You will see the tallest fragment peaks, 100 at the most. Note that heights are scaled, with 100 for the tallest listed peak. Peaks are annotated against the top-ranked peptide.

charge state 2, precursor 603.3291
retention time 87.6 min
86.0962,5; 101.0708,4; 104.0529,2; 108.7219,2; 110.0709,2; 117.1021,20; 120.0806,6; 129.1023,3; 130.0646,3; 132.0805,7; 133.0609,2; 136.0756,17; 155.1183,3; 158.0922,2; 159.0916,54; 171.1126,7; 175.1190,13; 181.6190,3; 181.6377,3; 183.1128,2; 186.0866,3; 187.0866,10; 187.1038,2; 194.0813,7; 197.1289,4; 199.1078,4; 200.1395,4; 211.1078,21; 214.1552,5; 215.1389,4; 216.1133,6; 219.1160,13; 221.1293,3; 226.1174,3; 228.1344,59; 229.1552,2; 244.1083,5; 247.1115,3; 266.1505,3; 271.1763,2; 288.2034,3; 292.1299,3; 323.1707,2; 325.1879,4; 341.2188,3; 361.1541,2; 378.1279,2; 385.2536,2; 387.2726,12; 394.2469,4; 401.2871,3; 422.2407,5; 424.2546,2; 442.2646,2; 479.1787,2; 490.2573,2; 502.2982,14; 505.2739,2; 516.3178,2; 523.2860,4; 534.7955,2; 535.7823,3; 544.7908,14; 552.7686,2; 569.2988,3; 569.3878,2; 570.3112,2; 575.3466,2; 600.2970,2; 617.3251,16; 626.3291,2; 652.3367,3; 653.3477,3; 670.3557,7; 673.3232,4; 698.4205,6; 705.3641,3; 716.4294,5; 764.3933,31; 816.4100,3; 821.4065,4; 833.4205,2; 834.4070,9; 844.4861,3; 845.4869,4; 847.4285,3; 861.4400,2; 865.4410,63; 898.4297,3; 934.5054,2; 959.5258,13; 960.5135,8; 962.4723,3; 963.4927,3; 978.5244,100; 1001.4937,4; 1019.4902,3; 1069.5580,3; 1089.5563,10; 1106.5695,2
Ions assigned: y1 +R = 175.12, y2 +I = 288.20, y3 +V = 387.27, y4 +D = 502.30, y5 +D = 617.33, y6 +F = 764.39, y7 +T = 865.44, y8 +L = 978.52, b2 +VQ = 228.13, b3 +L = 341.22, b4 +T = 442.26, y1-NH3 = 158.09, y2-NH3 = 271.18, y5-NH3 = 600.30, y7-H2O = 847.43, y8-H2O = 960.51, y9-NH3 = 1089.56, y9-H2O++ = 544.79, b2-NH3 = 211.11, b4-H2O = 424.25, a2 = 200.14, LT-H2O internal = 197.13, LT internal = 215.14, FDD internal = 378.13, TFDD internal = 479.18, immonium L/I = 86.10, immonium Q = 101.07, immonium F = 120.08
Assignment: VQLTFDDVIR, firm, 99%
Formula: C54H88N14O17; Monoisotopic mass: 1204.6452 Da; Mass error: -1.3 ppm; Intensity explained: 54%; Neutral mass: 1204.644 Da

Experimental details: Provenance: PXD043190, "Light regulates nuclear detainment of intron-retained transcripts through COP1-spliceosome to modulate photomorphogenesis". Material from Arabidopsis thaliana was analysed. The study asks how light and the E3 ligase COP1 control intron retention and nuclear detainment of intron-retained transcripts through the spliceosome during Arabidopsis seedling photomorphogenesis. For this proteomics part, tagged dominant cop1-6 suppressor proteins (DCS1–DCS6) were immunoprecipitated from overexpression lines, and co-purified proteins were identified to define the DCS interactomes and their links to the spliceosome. Conditions of this sample: genotype: DCS3 overexpression (HA tag); treatment: immunoprecipitation bait DCS3 (HA tag). The protease used was trypsin. How were the spectra acquired? On Orbitrap Fusion, using HCD.